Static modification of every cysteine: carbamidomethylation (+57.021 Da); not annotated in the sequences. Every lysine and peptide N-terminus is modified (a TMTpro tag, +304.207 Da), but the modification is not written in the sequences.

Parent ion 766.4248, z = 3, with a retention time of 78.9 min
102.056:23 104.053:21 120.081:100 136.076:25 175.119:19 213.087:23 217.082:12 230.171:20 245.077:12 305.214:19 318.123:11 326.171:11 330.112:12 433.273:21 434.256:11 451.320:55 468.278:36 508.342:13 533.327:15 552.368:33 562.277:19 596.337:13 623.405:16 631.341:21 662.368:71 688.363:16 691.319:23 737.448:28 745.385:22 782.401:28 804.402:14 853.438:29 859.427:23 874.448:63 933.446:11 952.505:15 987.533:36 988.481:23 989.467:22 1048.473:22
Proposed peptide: EVEPDLMDTLINATK
Match confidence: 99%
Modifications: only the fixed ones
Calculated monoisotopic mass: 2296.2481 Da
Mass error: +1.9 ppm
Intensity explained: 40%
Bond coverage: 9 of 14
Observed mass: 2296.253 Da
Peak assignments:
- y1, 451.320
- y2, 552.368
- y3, 623.405
- y4, 737.448
- b1, 434.256
- b2, 533.327
- b3, 662.368
- b5, 874.448
- b6, 987.533
- VEP internal, 326.171
- immonium E, 102.056
- immonium M, 104.053
- whole tag, 305.214
Looks chimeric with: YYGGNEFIDEIENLCR (3+), giving y1 175.119, y4 562.277, b2 631.341, b3 688.363, y5 691.319, b4 745.385, y6 804.402, b5 859.427, y7 933.446, y8 1048.473

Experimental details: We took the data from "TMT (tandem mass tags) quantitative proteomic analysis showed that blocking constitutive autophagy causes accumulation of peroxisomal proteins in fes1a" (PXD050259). Sampled organism(s): Arabidopsis thaliana. The sample: material: seedlings; medium: MS solid medium. The protein sample was treated with trypsin for digestion. Spectra from Q Exactive HF, fragmentation method HCD.